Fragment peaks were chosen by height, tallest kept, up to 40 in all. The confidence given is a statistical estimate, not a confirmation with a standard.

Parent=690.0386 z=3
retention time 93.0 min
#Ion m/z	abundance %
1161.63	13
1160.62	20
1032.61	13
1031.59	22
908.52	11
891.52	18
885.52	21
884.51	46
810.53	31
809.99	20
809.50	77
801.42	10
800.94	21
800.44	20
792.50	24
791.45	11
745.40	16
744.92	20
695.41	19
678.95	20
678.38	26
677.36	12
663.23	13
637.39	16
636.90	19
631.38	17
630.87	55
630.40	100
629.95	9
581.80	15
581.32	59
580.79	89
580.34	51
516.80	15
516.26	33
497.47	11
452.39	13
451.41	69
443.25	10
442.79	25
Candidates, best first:
* (+304.21)-TFM(+15.99)LAFEVNDEK(+304.21), 99%
Modifications: a TMTpro tag on the N-terminus, oxidation on M3 and a TMTpro tag on K12
Calculated mass: 2067.0844 Da
Bond coverage: 7 of 11
Neutral mass: 2067.094 Da
Fragment annotation:
m/z 451.41: y1+
m/z 580.34: y2+
m/z 695.41: y3+
m/z 809.50: y4+
m/z 908.52: y5+
m/z 884.51: b5+
m/z 1031.59: b6+
m/z 516.26: b6++
m/z 1160.62: b7+
m/z 580.79: b7++
m/z 630.40: b8++
m/z 744.92: b10++
m/z 677.36: y3-H2O+
m/z 791.45: y4-H2O+
m/z 891.52: y5-NH3+
m/z 800.44: b11-H2O++
m/z 678.38: y3-NH3+ or b9-H2O++
m/z 452.39: y1+ isotope
m/z 885.52: b5+ isotope
m/z 1032.61: b6+ isotope
m/z 1161.63: b7+ isotope

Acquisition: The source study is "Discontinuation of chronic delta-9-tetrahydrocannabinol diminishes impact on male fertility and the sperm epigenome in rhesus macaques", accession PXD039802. Sampled organism(s): Macaca mulatta. Experimental condition: run type: fraction series; material: seminal fluid; mixed conditions: pre-THC, moderate THC, heavy THC and post-discontinuation samples plus pooled reference. Protease: trypsin. MS used: Orbitrap Fusion. MS2 resolution: low (0.5 m/z tolerance).